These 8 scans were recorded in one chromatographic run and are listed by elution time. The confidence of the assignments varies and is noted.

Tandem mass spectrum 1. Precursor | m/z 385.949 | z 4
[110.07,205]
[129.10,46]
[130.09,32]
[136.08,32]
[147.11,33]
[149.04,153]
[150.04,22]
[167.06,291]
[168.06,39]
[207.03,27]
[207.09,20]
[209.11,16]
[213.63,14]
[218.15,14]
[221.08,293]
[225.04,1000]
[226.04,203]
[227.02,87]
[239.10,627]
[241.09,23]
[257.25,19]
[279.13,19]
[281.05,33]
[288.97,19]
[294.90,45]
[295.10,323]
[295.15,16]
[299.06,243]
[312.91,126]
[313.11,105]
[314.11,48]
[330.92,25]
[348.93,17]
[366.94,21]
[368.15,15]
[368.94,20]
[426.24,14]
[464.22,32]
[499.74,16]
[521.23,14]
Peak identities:
147.11 → y1+ +K
218.15 → y2+ +A
426.24 → y4+ +HA
213.63 → y4++
129.10 → y1-H2O+
130.09 → y1-NH3+
464.22 → b7-H2O++
499.74 → b8-H2O++
110.07 → immonium H
136.08 → immonium Y
Leading candidate: EYHHLHQAVHAAK - 50%

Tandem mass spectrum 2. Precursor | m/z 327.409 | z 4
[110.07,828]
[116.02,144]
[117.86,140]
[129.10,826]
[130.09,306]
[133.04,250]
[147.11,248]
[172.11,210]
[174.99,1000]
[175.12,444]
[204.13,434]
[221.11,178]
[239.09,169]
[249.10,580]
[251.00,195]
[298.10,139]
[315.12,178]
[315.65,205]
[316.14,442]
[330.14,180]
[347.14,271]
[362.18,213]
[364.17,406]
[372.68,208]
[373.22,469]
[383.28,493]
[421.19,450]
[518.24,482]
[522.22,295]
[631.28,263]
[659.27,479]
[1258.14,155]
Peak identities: nothing assigned
Leading candidate: unknown

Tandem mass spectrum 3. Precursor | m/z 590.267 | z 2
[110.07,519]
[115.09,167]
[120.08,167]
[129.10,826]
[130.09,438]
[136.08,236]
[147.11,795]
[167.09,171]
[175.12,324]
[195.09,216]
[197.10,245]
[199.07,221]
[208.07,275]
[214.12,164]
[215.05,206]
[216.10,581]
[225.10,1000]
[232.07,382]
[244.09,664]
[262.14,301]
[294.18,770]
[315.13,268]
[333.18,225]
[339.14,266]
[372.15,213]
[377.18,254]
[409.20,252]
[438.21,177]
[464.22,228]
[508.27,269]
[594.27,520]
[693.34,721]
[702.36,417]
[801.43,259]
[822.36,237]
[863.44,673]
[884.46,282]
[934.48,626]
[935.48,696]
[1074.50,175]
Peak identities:
147.11 → y1+ +K
294.18 → y2+ +F
702.36 → y6+
801.43 → y7+ +V
232.07 → b2+ +AC[+57.0215]
129.10 → y1-H2O+
130.09 → y1-NH3+
884.46 → y8-CH4SO+
110.07 → immonium H
120.08 → immonium F
Leading candidate: AC[+57.0215]M[+15.9949]VGHVDFK - 99%
Chemical formula: C50H78N14O15S2; Matched intensity: 31%; Organism: Homo sapiens; Residues the ladder does not order: A1-C2, G5-D8
Another precursor seems to contribute: NEAGIVSC[+57.0215]TAR, 2+, precursor 589.29. Ions: y1+ 175.12, b2+ 244.09, b3+ 315.13, b4+ 372.15, y5+ 594.27, y6+ 693.34, y8+ 863.44, y9+ 934.48

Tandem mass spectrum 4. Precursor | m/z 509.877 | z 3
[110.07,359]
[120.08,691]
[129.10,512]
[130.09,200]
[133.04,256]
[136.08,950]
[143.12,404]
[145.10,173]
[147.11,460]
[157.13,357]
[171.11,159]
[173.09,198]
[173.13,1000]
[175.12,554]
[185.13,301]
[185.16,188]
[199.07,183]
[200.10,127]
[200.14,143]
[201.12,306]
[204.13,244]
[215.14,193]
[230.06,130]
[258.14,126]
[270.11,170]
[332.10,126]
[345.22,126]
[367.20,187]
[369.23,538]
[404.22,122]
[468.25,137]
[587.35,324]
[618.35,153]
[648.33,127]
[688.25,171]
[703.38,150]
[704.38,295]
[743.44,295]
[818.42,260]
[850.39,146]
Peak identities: nothing assigned
Leading candidate: not identified

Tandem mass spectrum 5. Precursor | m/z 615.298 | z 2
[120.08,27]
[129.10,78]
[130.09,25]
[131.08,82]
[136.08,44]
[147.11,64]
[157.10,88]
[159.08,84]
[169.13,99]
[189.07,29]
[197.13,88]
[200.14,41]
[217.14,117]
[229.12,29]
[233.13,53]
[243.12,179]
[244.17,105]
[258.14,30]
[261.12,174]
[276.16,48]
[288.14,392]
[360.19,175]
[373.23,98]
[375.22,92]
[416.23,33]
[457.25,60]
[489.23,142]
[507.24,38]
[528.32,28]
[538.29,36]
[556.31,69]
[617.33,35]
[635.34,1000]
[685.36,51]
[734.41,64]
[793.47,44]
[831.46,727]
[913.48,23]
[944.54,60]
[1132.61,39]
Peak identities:
147.11 → y1+ +K
244.17 → y2+ +P
159.08 → b2+ +SA
129.10 → y1-H2O+
130.09 → y1-NH3+
489.23 → y4-NH3+
131.08 → a2+
120.08 → immonium F
136.08 → immonium Y
Leading candidate: SAASYMLFDPK - 90%
Chemical formula: C56H84N12O17S; Matched intensity: 14%; Organism: Homo sapiens; Residues the ladder does not order: S1-A2, A3-D9

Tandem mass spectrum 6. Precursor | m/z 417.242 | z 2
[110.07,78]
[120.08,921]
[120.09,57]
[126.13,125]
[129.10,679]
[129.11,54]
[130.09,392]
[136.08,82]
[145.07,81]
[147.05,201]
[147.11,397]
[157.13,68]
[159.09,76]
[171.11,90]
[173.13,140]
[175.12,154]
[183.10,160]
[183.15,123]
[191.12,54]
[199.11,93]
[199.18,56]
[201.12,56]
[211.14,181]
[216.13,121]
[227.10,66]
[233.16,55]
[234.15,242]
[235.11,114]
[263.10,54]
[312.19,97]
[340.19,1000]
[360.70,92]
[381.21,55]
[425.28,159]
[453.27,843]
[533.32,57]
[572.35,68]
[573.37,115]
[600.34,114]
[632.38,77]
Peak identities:
147.11 → y1+ +K
234.15 → y2+ +S
381.21 → y3+ +F
227.10 → b2+ +EP
340.19 → b3+ +I
453.27 → b4+ +I
600.34 → b5+ +F
129.10 → y1-H2O+
130.09 → y1-NH3+
216.13 → y2-H2O+
199.11 → a2+
312.19 → a3+
425.28 → a4+
572.35 → a5+
183.15 → internal PI-CO
211.14 → internal PI
235.11 → internal FS
120.08 → immonium F
Leading candidate: EPIIFSK - 30%

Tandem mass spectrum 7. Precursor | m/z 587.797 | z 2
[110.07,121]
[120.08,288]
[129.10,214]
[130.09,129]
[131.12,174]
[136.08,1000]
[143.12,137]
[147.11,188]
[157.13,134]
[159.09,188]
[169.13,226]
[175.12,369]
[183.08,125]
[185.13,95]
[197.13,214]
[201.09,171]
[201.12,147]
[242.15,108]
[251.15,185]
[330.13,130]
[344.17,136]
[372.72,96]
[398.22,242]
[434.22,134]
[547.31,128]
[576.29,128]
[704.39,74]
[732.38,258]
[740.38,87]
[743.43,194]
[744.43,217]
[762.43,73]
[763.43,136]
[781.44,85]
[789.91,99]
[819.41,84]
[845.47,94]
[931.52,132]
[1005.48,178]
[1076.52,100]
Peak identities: nothing assigned
Leading candidate: unidentified

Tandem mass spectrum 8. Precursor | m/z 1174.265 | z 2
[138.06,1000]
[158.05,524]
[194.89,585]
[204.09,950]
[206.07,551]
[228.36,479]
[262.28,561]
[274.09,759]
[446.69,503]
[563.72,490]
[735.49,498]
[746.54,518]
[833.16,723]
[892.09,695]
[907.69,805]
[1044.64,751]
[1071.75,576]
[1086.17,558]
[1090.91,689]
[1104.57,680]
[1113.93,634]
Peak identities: nothing assigned
Leading candidate: not identified

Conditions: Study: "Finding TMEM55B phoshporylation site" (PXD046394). Sample source (organism): Homo sapiens. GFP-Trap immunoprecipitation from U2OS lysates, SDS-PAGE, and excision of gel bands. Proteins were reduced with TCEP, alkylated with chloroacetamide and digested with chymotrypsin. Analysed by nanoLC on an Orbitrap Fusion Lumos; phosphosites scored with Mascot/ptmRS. Recorded for this sample: strain: U2OS; material: cells; genotype: TMEM55B wild type-GFP expression (adenovirus); extract: GFP pull-down, gel band, chymotrypsin digest. Measured on Orbitrap Fusion Lumos (HCD).